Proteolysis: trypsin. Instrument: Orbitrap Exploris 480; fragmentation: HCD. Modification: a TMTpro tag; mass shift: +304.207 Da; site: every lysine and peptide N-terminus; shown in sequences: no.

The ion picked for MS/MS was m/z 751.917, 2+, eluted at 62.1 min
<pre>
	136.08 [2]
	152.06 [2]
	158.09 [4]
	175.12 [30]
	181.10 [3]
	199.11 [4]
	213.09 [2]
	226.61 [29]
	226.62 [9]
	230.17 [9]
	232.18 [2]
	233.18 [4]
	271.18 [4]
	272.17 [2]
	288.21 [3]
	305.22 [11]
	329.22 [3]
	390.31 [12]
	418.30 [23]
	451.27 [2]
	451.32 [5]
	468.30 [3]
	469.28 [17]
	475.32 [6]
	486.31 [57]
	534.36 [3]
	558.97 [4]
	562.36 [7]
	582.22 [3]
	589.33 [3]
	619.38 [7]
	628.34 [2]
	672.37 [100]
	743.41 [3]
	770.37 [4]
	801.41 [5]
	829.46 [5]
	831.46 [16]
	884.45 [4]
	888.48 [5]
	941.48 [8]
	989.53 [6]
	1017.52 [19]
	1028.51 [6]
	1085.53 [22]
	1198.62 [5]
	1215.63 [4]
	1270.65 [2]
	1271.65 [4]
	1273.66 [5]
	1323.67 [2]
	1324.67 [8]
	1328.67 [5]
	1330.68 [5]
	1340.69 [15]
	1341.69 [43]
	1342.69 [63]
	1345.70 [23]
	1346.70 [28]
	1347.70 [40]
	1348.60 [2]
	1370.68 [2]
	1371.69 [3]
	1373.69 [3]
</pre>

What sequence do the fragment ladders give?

Charge 2+ and m/z 751.917 put the neutral mass of the precursor at 1501.819 Da.

The y ladder begins at 19.018 (water plus a proton) and is read from the C-terminus:
y1 175.12: +156.10 = R
y2 288.21: +113.09 = L/I
y4 486.31: +198.10 = perhaps P + T (order unknown)
y 672.37: +186.06 = perhaps W, or A + D, or E + G (order unknown)
y 884.45: +212.08 = perhaps D + P (order unknown)
y 941.48: +57.03 = G
y 1028.51: +87.03 = S
y 1085.53: +57.02 = G
Delta mass, final y ion to intact peptide (MH+): 417.30 = L/I with the terminal +304.21

b ladder, read from the N-terminal end, beginning with a proton (1.007):
b1 418.30: +417.29 = L/I with the terminal +304.21
b2 475.32: +57.02 = G
b3 562.36: +87.04 = S
b4 619.38: +57.02 = G
b6 831.46: +212.08 = perhaps D + P (order unknown)
b7 888.48: +57.02 = G
b8 1017.52: +129.04 = E
b10 1215.63: +198.11 = perhaps P + T (order unknown)
Last b ion to MH+ minus water: 269.19 = perhaps L/I + R (order unknown)

These steps get as far as LGSG<212.08>GE<198.11>LR, leaving the gaps open. Any L could be I.

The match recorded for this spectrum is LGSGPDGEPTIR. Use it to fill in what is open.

- PD: calculated 212.080, observed 212.08
- PT: calculated 198.100, observed 198.11
Calculated mass 1501.806 Da; observed 1501.819 Da.

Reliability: confident, 99%
Fragment ions: 175.12 -> y1 | 288.21 -> y2 | 486.31 -> y4 | 672.37 -> y6 | 884.45 -> y8 | 941.48 -> y9 | 1028.51 -> y10 | 1085.53 -> y11 | 418.30 -> b1 | 475.32 -> b2 | 562.36 -> b3 | 619.38 -> b4 | 831.46 -> b6 | 888.48 -> b7 | 1017.52 -> b8 | 1215.63 -> b10 | 158.09 -> y1-NH3 | 271.18 -> y2-NH3 | 468.30 -> y4-H2O | 469.28 -> y4-NH3 | 770.37 -> y7-NH3 | 390.31 -> a1 | 534.36 -> a3 | 989.53 -> a8 | 181.10 -> int PT-H2O | 199.11 -> int PT | 213.09 -> int PD | 305.22 -> intact tag